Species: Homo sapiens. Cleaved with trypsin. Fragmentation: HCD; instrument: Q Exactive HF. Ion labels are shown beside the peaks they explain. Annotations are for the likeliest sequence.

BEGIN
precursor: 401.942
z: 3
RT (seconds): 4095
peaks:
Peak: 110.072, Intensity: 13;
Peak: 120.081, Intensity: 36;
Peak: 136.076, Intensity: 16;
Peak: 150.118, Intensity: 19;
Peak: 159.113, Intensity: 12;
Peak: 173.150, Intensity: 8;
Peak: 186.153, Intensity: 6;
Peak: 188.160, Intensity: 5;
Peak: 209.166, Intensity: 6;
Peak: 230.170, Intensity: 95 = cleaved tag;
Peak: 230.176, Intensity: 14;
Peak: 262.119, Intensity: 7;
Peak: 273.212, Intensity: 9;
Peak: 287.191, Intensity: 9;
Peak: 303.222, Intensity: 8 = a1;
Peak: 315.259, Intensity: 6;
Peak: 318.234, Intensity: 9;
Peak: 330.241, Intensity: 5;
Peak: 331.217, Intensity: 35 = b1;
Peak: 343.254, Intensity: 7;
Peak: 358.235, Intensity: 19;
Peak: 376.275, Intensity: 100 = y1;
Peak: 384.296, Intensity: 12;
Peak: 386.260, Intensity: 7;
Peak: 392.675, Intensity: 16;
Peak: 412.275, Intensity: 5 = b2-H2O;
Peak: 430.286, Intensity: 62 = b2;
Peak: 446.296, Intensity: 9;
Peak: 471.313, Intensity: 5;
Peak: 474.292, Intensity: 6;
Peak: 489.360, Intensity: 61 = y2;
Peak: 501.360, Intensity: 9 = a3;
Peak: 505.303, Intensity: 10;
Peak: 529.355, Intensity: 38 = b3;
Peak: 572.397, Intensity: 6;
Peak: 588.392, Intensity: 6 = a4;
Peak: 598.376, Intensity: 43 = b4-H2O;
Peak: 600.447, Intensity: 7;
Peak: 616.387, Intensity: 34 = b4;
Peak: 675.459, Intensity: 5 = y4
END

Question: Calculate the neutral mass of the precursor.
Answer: Neutral mass: 1202.804 Da; formula: (m/z − 1.00728) × 3.

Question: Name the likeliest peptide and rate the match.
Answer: [TMT6plex]-TVVSVLK[TMT6plex] - very strong

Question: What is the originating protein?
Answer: Polypeptide N-acetylgalactosaminyltransferase 2 (GALNT2, Q10471), residues 155 to 161.